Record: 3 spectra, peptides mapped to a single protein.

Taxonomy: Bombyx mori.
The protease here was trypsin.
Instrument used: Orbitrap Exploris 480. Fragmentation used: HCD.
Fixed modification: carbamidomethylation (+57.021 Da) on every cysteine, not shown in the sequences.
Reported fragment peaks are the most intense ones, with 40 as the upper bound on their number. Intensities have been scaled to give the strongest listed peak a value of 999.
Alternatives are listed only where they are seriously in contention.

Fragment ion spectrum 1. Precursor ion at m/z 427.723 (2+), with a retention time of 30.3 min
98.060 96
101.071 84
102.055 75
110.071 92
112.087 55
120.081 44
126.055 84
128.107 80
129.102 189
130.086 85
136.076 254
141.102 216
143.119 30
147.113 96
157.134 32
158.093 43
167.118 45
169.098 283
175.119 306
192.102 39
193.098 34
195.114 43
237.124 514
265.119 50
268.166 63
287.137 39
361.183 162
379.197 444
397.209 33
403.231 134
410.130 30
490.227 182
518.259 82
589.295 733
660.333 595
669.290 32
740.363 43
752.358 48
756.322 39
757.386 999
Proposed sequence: PPAVEGER (99%)
Identified fragments:
mz,ion
102.055,E immonium
112.087,R-NH3 immonium
141.102,internal PA-CO
158.093,y1-NH3
167.118,a2
169.098,internal PA
175.119,y1
195.114,b2
268.166,internal PAV
287.137,y2-NH3
361.183,y3
379.197,y7^2
397.209,internal PAVE
490.227,y4
589.295,y5
660.333,y6
740.363,y7-NH3
757.386,y7

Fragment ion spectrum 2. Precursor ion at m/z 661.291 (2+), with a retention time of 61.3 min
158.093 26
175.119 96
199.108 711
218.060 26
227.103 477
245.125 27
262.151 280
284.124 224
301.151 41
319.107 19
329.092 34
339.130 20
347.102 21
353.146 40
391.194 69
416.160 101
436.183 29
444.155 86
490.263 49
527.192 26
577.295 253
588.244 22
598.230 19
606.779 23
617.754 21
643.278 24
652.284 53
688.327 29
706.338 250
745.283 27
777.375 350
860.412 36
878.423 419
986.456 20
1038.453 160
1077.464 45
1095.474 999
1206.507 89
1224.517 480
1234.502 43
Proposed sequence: PEGCTAESVESR (99%)
Identified fragments:
mz,ion
158.093,y1-NH3
175.119,y1
199.108,a2
218.060,internal GC
227.103,b2
245.125,y2-NH3
262.151,y2
284.124,b3
319.107,internal GCT
329.092,internal EGC-H2O
347.102,internal EGC
391.194,y3
416.160,a4
444.155,b4
490.263,y4
527.192,b5-H2O
577.295,y5
598.230,b6-H2O
652.284,precursor-H2O^2
688.327,y6-H2O
706.338,y6
745.283,b7
777.375,y7
860.412,y8-H2O
878.423,y8
1038.453,y9
1077.464,y10-H2O
1095.474,y10
1206.507,y11-H2O
1224.517,y11

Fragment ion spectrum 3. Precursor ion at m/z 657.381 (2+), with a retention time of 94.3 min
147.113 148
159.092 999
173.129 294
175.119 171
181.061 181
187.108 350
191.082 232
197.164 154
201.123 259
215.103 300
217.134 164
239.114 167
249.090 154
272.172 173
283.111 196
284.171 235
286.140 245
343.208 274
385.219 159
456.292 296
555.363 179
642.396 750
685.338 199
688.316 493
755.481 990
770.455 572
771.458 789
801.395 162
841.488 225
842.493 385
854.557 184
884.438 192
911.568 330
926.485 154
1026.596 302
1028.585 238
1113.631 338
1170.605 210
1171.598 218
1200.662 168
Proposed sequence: LSSDGVLSVIAPR (90%)
Identified fragments:
mz,ion
173.129,a2
175.119,y1
201.123,b2
272.172,y2
343.208,y3
456.292,y4
555.363,y5
642.396,y6
755.481,y7
854.557,y8
911.568,y9
1026.596,y10
1113.631,y11
1200.662,y12

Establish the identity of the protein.
Heat shock protein hsp 19.9 (Hsp19.9, Q5R1P7).

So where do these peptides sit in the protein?
PEGCTAESVESR (120-131), LSSDGVLSVIAPR (132-144), PPAVEGER (147-154).

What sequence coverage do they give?
33 of the 177 residues, or 19%.